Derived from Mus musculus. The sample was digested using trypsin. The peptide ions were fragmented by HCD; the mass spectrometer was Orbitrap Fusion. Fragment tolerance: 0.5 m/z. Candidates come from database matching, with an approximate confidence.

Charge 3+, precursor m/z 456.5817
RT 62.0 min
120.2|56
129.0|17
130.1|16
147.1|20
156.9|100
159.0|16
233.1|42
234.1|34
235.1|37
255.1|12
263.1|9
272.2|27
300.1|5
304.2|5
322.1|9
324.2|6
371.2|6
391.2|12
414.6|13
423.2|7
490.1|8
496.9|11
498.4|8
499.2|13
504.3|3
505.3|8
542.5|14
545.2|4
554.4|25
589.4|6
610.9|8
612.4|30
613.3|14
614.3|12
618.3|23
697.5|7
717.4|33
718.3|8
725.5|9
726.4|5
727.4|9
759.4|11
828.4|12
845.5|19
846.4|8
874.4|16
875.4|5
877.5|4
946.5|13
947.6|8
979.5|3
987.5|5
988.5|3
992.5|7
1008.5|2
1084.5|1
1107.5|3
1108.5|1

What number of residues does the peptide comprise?
Residues: 11.

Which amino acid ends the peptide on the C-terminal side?
K, lysine.

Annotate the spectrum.
* 120.2 = imm F
* 129.0 = y1-H2O
* 147.1 = y1
* 233.1 = a2
* 234.1 = y2
* 496.9 = y8++
* 545.2 = y9-H2O++
* 554.4 = y9++
* 610.9 = y10++
* 618.3 = y5
* 717.4 = y6
* 718.3 = y6 isotope
* 845.5 = y7
* 846.4 = y7 isotope
* 992.5 = y8
* 1107.5 = y9
* 1108.5 = y9 isotope

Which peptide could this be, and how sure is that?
{"FLDFQVLRDSK": "firm"}

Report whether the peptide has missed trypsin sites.
1: after R8.

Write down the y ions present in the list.
y1, y2, y5, y6, y7, y8, y9 and y10.

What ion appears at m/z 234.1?
The ion y2 accounts for m/z 234.1: the last 2 residues (SK), charge 1+.